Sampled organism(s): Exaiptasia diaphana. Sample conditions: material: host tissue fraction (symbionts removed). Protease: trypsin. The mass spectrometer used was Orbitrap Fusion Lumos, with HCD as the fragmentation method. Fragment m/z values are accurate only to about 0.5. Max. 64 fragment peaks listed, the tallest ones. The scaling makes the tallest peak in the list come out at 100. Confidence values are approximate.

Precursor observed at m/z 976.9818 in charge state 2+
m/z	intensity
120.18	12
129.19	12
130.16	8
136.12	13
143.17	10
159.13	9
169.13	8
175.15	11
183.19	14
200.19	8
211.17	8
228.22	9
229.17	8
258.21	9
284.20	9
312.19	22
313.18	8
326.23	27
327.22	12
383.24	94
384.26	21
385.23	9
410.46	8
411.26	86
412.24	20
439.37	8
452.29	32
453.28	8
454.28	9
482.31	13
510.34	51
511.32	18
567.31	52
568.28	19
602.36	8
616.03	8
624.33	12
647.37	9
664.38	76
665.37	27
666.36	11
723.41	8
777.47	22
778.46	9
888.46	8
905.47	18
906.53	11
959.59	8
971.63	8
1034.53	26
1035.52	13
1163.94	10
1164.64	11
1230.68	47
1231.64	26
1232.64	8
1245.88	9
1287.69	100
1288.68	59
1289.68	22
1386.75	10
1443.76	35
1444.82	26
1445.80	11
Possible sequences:
1. C(pyrocam)PAVVGVGPVEQLPDYNR | 70%
2. something else | 30%
Precursor neutral mass: 1951.949 Da
Assigned peaks:
imm Y	136.12
y1	175.15
a3	284.20
b3	312.19
a4	383.24
b4	411.26
b4 iso1	412.24
y3	452.29
y3 iso1	453.28
a5	482.31
b5	510.34
b5 iso1	511.32
y4 or b6	567.31
y10 2+	616.03
y5-NH3	647.37
y5	664.38
y5 iso1	665.37
b7	666.36
b8	723.41
y6	777.47
y6 iso1	778.46
y7-NH3	888.46
y7	905.47
y7 iso1	906.53
y8	1034.53
y8 iso1	1035.52
y10	1230.68
y10 iso1	1231.64
y11	1287.69
y11 iso1	1288.68
y12 or b14	1386.75
y13	1443.76
y13 iso1	1444.82